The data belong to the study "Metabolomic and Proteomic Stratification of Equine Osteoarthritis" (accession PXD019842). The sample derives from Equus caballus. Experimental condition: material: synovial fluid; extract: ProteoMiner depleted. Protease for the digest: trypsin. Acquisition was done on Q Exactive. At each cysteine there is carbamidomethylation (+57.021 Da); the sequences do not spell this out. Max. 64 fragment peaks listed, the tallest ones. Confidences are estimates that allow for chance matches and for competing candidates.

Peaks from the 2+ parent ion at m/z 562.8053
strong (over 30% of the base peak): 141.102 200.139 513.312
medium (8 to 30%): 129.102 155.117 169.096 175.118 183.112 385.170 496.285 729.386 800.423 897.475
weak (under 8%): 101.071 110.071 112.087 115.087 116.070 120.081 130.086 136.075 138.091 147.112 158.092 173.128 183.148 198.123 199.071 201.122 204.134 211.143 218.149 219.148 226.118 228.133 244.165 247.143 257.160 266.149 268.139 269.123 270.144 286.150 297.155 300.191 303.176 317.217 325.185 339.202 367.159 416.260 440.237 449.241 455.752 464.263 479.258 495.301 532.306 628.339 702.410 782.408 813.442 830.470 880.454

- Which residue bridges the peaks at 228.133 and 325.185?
  The difference is 97.052, which corresponds to proline (P), residue mass 97.053.

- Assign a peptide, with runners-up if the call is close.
  NLPATDPIQR (firm, 99%)

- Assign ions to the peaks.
  513.312 y4 | 200.139 a2 | 141.102 int PA-CO | 897.475 y8 | 169.096 int PA | 729.386 y6 | 175.118 y1 | 800.423 y7 | 385.170 int PATD | 496.285 y4-NH3 | 286.150 y2-NH3 | 228.133 b2 | 270.144 int PAT | 628.339 y5 | 449.241 y8++ | 339.202 int PIQ | 183.148 int LP-CO | 101.071 imm Q | 303.176 y2 | 158.092 y1-NH3 | 211.143 int LP | 325.185 b3 | 440.237 y8-H2O++ | 880.454 y8-NH3 | 416.260 y3 | 782.408 y7-H2O | 112.087 imm R-NH3 | 495.301 y4-H2O | 479.258 b5-H2O